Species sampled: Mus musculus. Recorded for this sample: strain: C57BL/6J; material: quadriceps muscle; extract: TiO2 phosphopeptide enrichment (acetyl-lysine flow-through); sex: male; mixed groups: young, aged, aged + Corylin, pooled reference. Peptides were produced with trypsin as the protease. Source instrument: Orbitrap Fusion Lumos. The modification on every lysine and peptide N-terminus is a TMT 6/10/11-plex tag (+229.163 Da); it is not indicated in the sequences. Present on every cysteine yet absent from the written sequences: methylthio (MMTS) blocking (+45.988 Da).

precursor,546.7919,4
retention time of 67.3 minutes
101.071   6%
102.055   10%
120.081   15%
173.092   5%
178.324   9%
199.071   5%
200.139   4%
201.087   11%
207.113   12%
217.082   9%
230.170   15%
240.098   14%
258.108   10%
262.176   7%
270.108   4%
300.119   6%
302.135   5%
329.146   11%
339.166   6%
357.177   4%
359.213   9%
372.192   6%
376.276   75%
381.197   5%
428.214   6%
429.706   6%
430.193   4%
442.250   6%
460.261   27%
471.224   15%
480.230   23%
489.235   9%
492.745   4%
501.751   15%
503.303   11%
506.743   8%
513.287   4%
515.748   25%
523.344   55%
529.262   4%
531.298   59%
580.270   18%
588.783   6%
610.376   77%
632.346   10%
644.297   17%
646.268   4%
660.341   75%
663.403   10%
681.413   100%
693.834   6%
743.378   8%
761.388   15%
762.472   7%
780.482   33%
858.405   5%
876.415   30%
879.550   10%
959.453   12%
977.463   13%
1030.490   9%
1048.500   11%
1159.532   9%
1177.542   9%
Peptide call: ETAETDTAEQVVASFK (99%)
Mods: only the fixed ones; Intensity explained: 80%; Bond coverage: 15 of 15; Source protein: Alpha-actinin-3 (Actn3, O88990); Organism: Mus musculus; Stretches of unproven order: none
Fragment assignments:
101.071  Q immonium
102.055  E immonium
120.081  F immonium
173.092  internal TA
199.071  internal TD-H2O
201.087  internal AE
217.082  internal TD
230.170  cleaved tag
240.098  internal EQ-H2O
258.108  internal EQ
262.176  y2^2
302.135  internal TAE
329.146  internal AEQ
339.166  internal EQV-H2O
357.177  internal EQV
359.213  b1
376.276  y1
428.214  internal AEQV
430.193  internal TAEQ
442.250  b2-H2O
460.261  b2
503.303  a3
513.287  b3-H2O
523.344  y2
531.298  b3
610.376  y3
632.346  a4
660.341  b4
663.403  y4-H2O
681.413  y4
743.378  b5-H2O
761.388  b5
762.472  y5-H2O
780.482  y5
858.405  b6-H2O
876.415  b6
879.550  y6
959.453  b7-H2O
977.463  b7
1030.490  b8-H2O
1048.500  b8
1159.532  b9-H2O
1177.542  b9